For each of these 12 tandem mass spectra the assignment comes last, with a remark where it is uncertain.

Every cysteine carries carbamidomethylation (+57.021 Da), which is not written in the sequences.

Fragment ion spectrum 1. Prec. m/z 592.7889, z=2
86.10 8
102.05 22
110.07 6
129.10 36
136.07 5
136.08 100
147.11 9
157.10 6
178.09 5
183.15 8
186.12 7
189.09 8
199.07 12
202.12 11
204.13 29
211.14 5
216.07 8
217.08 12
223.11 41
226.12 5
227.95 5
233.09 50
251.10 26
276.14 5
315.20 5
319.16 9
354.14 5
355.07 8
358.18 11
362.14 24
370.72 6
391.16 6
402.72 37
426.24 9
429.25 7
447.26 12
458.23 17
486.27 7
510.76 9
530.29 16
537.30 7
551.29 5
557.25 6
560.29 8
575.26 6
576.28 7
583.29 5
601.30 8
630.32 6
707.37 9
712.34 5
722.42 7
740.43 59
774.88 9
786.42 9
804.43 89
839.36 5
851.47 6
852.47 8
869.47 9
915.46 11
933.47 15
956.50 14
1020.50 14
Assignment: YSEPIM(+15.99)KDGK with an M+1 precursor
Reliability: 0.99
Cleavages seen: 8 of 9
Ions assigned:
86.10	imm L/I
102.05	imm E
129.10	y1-H2O
136.08	imm Y
147.11	y1
183.15	int PI-CO
186.12	y2-H2O
189.09	int SE-CO
199.07	int SE-H2O
204.13	y2
211.14	int PI
217.08	int SE
223.11	a2
233.09	b2-H2O
251.10	b2
276.14	int M(+15.99)K
319.16	y3
358.18	int PIM(+15.99)
362.14	b3-H2O
370.72	y7-CH4SO^2
391.16	int M(+15.99)KD
402.72	y7^2
429.25	y4-H2O
447.26	y4
458.23	y8-H2O^2
486.27	int PIM(+15.99)K
510.76	y9^2
530.29	y5-CH4SO
560.29	precursor-CH4SO^2
576.28	y5-H2O
601.30	int PIM(+15.99)KD
707.37	y6
740.43	y7-CH4SO
786.42	y7-H2O
804.43	y7
869.47	y8-CH4SO
915.46	y8-H2O
933.47	y8
956.50	y9-CH4SO
1020.50	y9

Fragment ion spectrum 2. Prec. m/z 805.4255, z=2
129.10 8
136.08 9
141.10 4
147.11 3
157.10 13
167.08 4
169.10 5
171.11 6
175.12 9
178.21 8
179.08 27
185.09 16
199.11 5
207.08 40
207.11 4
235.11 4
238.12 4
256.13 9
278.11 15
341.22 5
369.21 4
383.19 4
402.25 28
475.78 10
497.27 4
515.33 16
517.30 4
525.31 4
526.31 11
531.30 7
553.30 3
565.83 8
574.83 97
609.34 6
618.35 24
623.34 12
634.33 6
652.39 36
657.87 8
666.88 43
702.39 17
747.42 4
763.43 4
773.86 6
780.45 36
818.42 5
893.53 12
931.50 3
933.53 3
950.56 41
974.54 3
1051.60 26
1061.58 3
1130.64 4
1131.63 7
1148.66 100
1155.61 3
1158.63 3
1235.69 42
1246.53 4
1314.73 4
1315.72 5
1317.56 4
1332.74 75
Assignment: (+42.01)-YAPSPTGLQHIGGIR with an M+1 precursor
Reliability: 0.90
Cleavages seen: 12 of 14
Ions assigned:
136.08	imm Y
141.10	int AP-CO
157.10	int PS-CO
167.08	int PS-H2O
169.10	int AP
171.11	int GL
175.12	y1
185.09	int PS
199.11	int PT
238.12	int APS-H2O
256.13	int APS
341.22	int IGGI
369.21	int PTGL
383.19	int PSPT
402.25	y4
475.78	y9^2
497.27	int PTGLQ
515.33	y5
517.30	y10-H2O^2
526.31	y10^2
553.30	int PSPTGL
565.83	y11-H2O^2
574.83	y11^2
609.34	y12-H2O^2
618.35	y12^2
634.33	int PTGLQH
652.39	y6
657.87	y13-H2O^2
666.88	y13^2
702.39	y14^2
763.43	y7-NH3
780.45	y7
893.53	y8
933.53	y9-NH3
950.56	y9
1051.60	y10
1130.64	y11-H2O
1131.63	y11-NH3
1148.66	y11
1235.69	y12
1314.73	y13-H2O
1315.72	y13-NH3
1332.74	y13

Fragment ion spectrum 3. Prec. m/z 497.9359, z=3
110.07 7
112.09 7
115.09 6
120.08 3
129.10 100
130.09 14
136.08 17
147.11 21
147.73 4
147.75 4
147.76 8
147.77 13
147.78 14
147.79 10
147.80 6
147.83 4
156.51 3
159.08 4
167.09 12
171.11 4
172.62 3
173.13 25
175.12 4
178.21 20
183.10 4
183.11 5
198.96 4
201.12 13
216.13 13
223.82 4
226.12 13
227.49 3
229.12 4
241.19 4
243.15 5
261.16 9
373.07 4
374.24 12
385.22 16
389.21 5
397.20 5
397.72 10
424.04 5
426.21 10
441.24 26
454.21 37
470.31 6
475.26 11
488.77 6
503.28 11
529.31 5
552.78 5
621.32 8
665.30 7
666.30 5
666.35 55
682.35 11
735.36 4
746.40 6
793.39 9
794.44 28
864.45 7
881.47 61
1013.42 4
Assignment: (+42.01)-N(+0.98)ADLKLKYELNK
Reliability: 0.85
Competing matches: (+42.01)-NADLKLKYELNK with an M+1 precursor [0.05]
Error: -8.2 ppm | Cleavages seen: 6 of 11
Ions assigned for the leading candidate:
129.10	y1-H2O
130.09	y1-NH3
136.08	imm Y
147.11	y1
243.15	y2-H2O
261.16	y2
374.24	y3
389.21	y6-NH3^2
397.72	y6^2
503.28	y4
666.35	y5
746.40	precursor^2
794.44	y6

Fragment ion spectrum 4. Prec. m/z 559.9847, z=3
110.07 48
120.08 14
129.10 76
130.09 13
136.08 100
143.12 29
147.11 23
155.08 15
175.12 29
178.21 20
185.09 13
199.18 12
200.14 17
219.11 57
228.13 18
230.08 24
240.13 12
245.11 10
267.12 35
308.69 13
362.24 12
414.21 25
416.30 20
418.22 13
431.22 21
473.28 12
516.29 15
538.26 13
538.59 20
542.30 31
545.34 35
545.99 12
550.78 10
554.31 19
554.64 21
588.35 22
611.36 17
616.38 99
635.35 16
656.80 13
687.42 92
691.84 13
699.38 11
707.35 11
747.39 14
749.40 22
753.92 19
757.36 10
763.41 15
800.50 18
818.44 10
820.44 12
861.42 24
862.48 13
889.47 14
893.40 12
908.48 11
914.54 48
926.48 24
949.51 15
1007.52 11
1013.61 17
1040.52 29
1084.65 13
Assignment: unidentified

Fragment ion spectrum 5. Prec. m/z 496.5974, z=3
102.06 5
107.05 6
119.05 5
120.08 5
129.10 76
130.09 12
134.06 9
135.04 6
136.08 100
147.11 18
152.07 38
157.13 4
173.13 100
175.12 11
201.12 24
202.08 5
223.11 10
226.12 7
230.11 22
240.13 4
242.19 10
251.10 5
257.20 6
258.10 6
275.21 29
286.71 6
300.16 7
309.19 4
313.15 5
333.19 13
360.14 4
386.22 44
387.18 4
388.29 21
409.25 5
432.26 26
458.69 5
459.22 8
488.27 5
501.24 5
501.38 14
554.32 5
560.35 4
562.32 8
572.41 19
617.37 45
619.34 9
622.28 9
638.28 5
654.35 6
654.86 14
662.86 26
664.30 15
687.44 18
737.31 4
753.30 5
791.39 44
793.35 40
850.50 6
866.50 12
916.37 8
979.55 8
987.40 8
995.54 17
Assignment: LSNEEVEN(+0.98)ALIKK
Reliability: 0.90
Error: -11.8 ppm | Cleavages seen: 7 of 12
Ions assigned:
102.06	imm E
129.10	y1-H2O
130.09	y1-NH3
147.11	y1
173.13	a2
201.12	b2
257.20	y2-H2O
275.21	y2
286.71	y5^2
300.16	int N(+0.98)AL
388.29	y3
501.38	y4
572.41	y5
687.44	y6

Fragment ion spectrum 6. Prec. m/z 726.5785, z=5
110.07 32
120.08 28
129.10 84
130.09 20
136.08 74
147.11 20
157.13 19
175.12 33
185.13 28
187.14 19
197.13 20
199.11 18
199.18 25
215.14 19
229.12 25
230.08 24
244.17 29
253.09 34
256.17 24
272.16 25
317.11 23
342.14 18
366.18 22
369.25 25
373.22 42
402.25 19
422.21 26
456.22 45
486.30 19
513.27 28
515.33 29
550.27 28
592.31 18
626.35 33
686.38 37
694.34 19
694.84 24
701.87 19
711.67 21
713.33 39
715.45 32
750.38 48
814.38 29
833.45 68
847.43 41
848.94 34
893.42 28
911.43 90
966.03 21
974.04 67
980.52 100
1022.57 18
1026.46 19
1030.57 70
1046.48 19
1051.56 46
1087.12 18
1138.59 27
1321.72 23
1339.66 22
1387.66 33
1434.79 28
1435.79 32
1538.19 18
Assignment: no reliable match

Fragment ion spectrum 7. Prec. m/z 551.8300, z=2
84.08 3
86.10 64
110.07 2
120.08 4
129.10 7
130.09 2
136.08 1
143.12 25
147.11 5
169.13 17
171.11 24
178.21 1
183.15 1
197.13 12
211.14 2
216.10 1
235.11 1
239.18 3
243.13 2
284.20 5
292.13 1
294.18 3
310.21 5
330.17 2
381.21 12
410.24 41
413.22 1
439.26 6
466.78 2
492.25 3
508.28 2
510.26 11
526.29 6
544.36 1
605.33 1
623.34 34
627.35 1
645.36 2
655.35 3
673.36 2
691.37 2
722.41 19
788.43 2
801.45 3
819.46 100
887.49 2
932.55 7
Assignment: (+42.01)-KIPVFTDLK
Reliability: 0.98
Error: +1.9 ppm | Cleavages seen: 5 of 8
Ions assigned:
84.08	imm K-NH3
86.10	imm L/I
120.08	imm F
129.10	y1-H2O
130.09	y1-NH3
143.12	a1
147.11	y1
169.13	int PV-CO
171.11	b1
183.15	int IP-CO
197.13	int PV
211.14	int IP
284.20	b2
310.21	int IPV
330.17	int TDL
410.24	y7^2
466.78	y8^2
605.33	y5-H2O
623.34	y5
673.36	int PVFTDL
722.41	y6
801.45	y7-H2O
819.46	y7
932.55	y8

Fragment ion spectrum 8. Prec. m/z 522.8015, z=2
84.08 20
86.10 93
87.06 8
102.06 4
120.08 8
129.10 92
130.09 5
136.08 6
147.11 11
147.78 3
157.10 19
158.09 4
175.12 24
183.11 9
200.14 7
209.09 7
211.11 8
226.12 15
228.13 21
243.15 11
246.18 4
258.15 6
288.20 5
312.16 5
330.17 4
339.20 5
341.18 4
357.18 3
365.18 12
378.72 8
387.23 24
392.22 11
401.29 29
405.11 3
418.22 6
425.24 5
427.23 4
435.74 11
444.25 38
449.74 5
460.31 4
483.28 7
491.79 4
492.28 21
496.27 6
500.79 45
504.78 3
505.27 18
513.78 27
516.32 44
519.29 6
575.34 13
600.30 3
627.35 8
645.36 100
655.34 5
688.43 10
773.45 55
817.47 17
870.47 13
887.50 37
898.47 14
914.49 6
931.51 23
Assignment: (+42.01)-LNKEDLLR with an M+2 precursor
Reliability: 0.99
Cleavages seen: 7 of 7
Ions assigned:
84.08	imm K-NH3
86.10	imm L/I
87.06	imm N
102.06	imm E
158.09	y1-NH3
175.12	y1
243.15	int NK
258.15	int KE
288.20	y2
378.72	y6-NH3^2
387.23	y6^2
401.29	y3
435.74	y7-NH3^2
444.25	y7^2
516.32	y4
627.35	y5-H2O
645.36	y5
773.45	y6
870.47	y7-NH3
887.50	y7

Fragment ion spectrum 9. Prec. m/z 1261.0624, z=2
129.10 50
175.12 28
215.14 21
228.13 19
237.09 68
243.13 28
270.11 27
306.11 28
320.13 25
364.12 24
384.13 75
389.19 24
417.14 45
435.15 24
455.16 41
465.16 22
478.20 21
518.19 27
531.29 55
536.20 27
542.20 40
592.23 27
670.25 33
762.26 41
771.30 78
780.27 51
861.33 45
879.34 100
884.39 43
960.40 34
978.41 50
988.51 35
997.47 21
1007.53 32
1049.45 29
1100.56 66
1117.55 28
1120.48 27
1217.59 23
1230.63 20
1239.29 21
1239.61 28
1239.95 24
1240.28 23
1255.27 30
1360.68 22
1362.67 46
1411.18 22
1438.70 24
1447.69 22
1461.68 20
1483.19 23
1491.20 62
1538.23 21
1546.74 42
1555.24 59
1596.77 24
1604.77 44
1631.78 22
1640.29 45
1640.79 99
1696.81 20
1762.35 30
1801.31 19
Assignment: DATM(+15.99)TDEVVAATTNSILTQSAM(+15.99)AM(+15.99) with an M+1 precursor
Reliability: 0.90
Cleavages seen: 15 of 23
Ions assigned:
215.14	int LT
237.09	y2
270.11	b3-H2O
306.11	int SAM(+15.99)
320.13	y3-CH4SO
364.12	int M(+15.99)TD
384.13	y3
417.14	b4-H2O
435.15	b4
455.16	y4
465.16	int TM(+15.99)TD
478.20	y5-CH4SO
518.19	b5-H2O
536.20	b5
542.20	y5
670.25	y6
762.26	b7-H2O
771.30	y7
780.27	b7
861.33	b8-H2O
879.34	b8
884.39	y8
960.40	b9-H2O
978.41	b9
997.47	y9
1049.45	b10
1120.48	b11

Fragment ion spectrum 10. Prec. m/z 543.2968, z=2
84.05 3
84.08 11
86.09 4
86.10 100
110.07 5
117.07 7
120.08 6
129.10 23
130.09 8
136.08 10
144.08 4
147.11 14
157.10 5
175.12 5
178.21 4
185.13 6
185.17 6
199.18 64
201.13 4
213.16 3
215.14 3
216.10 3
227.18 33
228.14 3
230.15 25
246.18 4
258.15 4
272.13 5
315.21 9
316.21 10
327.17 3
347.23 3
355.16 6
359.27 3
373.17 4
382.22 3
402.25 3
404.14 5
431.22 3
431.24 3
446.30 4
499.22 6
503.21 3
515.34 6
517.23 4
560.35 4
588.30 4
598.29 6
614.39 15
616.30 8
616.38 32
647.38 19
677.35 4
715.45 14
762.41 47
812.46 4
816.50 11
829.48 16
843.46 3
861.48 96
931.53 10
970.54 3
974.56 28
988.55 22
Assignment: no peptide assigned

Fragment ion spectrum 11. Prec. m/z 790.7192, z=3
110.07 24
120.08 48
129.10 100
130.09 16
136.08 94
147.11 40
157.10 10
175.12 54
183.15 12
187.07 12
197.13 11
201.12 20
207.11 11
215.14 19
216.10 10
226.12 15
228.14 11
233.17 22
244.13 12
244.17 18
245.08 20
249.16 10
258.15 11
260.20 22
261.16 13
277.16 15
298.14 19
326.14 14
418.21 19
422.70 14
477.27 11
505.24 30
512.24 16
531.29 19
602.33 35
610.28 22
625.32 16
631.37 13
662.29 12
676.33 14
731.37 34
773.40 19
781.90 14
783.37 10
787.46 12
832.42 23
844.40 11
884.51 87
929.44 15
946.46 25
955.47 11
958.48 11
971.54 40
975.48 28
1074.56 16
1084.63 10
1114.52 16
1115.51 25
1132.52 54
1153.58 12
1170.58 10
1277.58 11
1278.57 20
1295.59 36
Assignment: not identified

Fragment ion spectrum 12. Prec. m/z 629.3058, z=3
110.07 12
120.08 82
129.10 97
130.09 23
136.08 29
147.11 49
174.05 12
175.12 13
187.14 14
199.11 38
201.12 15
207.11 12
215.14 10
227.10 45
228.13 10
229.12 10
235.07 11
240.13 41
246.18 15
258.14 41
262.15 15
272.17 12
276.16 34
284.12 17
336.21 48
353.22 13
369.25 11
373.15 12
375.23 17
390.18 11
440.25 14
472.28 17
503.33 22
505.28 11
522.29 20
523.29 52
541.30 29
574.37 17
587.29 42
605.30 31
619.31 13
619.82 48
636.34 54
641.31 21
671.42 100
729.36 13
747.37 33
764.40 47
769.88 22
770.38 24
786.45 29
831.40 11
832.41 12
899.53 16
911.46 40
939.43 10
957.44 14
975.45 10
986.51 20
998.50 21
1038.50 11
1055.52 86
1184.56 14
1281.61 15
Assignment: EKISM(+15.99)PEGSFQNFVEK
Reliability: 0.99
Error: +1.5 ppm | Cleavages seen: 12 of 15
Ions assigned:
120.08	imm F
129.10	y1-H2O
130.09	y1-NH3
147.11	y1
199.11	int PE-CO
201.12	int IS
227.10	int PE
229.12	int VE
235.07	int SM(+15.99)
240.13	b2-H2O
258.14	b2
276.16	y2
284.12	int PEG
353.22	b3-H2O
375.23	y3
390.18	int FQN
440.25	b4-H2O
522.29	y4
541.30	b5-CH4SO
587.29	b5-H2O
605.30	b5
619.31	y5-NH3
636.34	y5
641.31	y11^2
747.37	y6-NH3
764.40	y6
911.46	y7
957.44	b9-H2O
975.45	b9
998.50	y8
1038.50	y9-NH3
1055.52	y9
1184.56	y10
1281.61	y11

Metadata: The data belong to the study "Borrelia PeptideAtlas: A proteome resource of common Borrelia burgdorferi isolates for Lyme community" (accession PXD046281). Sample: Borreliella burgdorferi. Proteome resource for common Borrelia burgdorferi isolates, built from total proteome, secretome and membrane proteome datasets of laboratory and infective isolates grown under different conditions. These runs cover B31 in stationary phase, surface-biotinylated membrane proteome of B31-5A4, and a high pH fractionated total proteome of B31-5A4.